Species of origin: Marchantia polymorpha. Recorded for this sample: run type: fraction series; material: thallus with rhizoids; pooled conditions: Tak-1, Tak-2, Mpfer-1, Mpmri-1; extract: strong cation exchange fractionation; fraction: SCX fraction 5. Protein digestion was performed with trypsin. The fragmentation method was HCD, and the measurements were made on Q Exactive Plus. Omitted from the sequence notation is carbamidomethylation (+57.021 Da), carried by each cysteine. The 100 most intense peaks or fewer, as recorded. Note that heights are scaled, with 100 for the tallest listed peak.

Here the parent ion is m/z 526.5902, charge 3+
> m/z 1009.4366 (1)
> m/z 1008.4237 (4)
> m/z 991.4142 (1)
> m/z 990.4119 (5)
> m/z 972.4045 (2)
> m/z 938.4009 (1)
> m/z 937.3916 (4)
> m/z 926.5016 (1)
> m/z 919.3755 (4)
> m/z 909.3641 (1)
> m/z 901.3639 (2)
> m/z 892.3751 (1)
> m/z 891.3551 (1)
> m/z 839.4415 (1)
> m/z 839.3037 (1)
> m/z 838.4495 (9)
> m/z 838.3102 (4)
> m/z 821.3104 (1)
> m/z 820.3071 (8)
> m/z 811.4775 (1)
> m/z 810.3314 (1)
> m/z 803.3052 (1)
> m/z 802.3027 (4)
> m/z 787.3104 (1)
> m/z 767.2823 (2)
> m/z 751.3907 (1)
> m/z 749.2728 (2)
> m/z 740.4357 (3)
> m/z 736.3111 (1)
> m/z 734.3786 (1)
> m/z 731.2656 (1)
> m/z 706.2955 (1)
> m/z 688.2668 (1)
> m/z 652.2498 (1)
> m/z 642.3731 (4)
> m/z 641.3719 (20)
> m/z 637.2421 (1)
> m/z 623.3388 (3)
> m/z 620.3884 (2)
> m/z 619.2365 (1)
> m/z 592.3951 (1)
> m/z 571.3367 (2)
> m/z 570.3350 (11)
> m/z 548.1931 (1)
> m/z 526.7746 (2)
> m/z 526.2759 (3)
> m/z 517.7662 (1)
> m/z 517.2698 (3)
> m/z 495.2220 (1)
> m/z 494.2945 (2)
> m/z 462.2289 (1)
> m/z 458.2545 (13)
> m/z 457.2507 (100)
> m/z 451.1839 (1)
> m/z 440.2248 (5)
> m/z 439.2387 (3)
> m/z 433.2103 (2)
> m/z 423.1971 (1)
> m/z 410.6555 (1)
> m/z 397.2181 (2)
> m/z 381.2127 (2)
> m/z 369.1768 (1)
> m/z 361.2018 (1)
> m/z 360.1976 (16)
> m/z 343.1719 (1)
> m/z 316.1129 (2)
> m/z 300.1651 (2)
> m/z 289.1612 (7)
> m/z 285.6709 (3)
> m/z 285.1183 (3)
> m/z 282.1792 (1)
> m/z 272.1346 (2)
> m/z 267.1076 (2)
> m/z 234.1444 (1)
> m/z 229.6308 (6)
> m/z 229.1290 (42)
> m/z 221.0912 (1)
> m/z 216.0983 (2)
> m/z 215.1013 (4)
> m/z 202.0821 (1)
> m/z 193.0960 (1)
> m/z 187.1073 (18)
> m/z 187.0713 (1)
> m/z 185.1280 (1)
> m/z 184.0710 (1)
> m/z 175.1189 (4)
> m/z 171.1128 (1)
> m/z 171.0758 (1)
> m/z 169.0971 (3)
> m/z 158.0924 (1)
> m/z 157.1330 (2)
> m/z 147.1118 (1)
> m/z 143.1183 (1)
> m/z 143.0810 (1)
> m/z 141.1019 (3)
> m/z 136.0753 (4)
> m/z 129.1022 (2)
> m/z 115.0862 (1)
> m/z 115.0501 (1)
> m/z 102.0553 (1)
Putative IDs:
* GGSTGYEDAVALPAGGR (very strong, 99%)
Mods: none | Molecular formula: C66H104N20O25 | Calculated monoisotopic mass: 1576.7481 Da | Mass error: +0.4 ppm | Backbone bonds with an ion: 11 of 16 | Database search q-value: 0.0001 | Species: Marchantia polymorpha | Precursor neutral mass: 1576.749 Da
Fragment assignments: 102.0553 imm(E), 115.0501 b2, 136.0753 imm(Y), 141.1019 internal-PA-CO, 143.1183 internal-AV-CO, 157.1330 internal-AL-CO, 158.0924 y1-NH3, 169.0971 internal-PA, 171.1128 internal-AV, 175.1189 y1, 184.0710 b3-H2O, 185.1280 internal-AL, 187.0713 internal-DA, 193.0960 internal-GY-CO, 202.0821 b3, 221.0912 internal-GY, 229.1290 y5++, 229.6308 y5++ isotope, 272.1346 y3-NH3, 282.1792 internal-ALP, 285.1183 b4-H2O, 285.6709 y6++, 289.1612 y3, 316.1129 internal-EDA, 343.1719 y4-NH3, 360.1976 y4, 361.2018 y4 isotope, 440.2248 y5-NH3, 451.1839 internal-TGYE, 457.2507 y5, 458.2545 y5 isotope, 570.3350 y6, 571.3367 y6 isotope, 641.3719 y7, 642.3731 y7 isotope, 652.2498 b7, 740.4357 y8, 749.2728 b8-H2O, 767.2823 b8, 811.4775 y9, 820.3071 b9-H2O, 821.3104 b9-H2O isotope, 919.3755 b10-H2O, 926.5016 y10, 937.3916 b10, 938.4009 b10 isotope, 990.4119 b11-H2O, 991.4142 b11-H2O isotope, 1008.4237 b11